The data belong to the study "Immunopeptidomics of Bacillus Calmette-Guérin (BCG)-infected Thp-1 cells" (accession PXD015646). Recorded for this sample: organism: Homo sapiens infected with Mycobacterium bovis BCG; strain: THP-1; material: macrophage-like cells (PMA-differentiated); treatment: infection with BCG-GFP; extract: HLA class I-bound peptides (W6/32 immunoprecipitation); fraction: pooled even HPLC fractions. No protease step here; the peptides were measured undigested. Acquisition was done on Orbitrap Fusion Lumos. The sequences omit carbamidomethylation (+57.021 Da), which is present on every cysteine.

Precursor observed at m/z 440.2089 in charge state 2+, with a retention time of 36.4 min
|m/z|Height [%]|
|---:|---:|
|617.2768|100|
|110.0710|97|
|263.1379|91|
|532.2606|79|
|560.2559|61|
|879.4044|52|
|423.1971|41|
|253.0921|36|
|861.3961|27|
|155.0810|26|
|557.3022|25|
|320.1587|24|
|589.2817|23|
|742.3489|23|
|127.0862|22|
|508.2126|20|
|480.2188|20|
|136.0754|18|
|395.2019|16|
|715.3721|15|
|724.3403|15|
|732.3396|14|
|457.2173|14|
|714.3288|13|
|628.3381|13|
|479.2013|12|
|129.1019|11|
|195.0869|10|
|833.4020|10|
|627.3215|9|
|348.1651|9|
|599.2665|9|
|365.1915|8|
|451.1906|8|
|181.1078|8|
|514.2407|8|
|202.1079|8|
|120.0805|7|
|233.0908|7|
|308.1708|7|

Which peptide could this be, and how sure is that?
{"HDLGHGPF": "99%"}

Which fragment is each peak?
m/z 110.0710: immonium H
m/z 120.0805: immonium F
m/z 127.0862: int GP-CO
m/z 155.0810: int GP
m/z 195.0869: int GH
m/z 253.0921: b2
m/z 263.1379: y2
m/z 308.1708: int LGH
m/z 320.1587: y3
m/z 348.1651: b3-H2O
m/z 365.1915: int LGHG
m/z 395.2019: a4
m/z 423.1971: b4
m/z 457.2173: y4
m/z 514.2407: y5
m/z 532.2606: a5
m/z 560.2559: b5
m/z 589.2817: a6
m/z 599.2665: b6-H2O
m/z 617.2768: b6
m/z 627.3215: y6
m/z 714.3288: b7
m/z 724.3403: y7-H2O
m/z 742.3489: y7
m/z 879.4044: precursor

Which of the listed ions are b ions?
b2, b4, b5, b6 and b7.

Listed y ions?
y2, y3, y4, y5, y6 and y7.

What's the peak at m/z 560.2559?
The signal at m/z 560.2559 is annotated b5: the first 5 residues (HDLGH), charge 1+.

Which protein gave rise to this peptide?
Deoxynucleoside triphosphate triphosphohydrolase SAMHD1 (SAMHD1, Q9Y3Z3, Homo sapiens), residues 206 to 213.